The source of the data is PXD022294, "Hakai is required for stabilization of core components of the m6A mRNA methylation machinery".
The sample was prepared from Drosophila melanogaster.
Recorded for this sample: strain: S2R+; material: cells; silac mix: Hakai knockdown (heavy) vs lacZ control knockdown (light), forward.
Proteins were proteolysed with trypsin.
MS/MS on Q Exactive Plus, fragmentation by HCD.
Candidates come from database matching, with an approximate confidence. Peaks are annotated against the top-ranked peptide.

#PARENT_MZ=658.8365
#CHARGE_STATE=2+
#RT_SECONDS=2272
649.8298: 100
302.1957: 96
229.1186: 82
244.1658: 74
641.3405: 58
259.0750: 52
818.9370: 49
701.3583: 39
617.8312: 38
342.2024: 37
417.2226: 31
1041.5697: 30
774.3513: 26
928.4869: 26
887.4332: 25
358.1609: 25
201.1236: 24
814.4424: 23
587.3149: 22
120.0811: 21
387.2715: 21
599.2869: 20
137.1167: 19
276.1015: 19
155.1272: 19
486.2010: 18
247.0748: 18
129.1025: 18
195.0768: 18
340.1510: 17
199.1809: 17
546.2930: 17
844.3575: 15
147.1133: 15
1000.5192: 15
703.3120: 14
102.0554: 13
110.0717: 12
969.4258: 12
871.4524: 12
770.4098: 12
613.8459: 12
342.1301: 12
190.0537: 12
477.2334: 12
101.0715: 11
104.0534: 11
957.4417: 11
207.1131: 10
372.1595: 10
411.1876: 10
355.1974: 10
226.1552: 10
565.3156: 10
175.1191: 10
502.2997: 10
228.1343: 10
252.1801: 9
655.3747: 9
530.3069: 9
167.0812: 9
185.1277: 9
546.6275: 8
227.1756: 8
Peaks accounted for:
prec-H2O²⁺	649.8298
y2	244.1658
b2-NH3	259.0750
y6	701.3583
y9	1041.5697
y8	928.4869
y7	814.4424
y5	587.3149
b5-NH3	599.2869
b2	276.1015
b4-NH3	486.2010
y1-H2O	129.1025
y1	147.1133
a1	101.0715
imm(M)	104.0534
b3-NH3	372.1595
y3-NH3	355.1974
y2-H2O	226.1552
Match: QM[Oxidation]LNLNSQQPK - 0.99
Chemical formula: C54H93N17O19S | Precursor error: +2.3 ppm | Share of listed intensity explained: 35% | Backbone bonds with an ion: 7 of 10 | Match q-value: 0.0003 | Organism: Drosophila melanogaster | Stretches of unproven order: Q1-M2, S7-Q9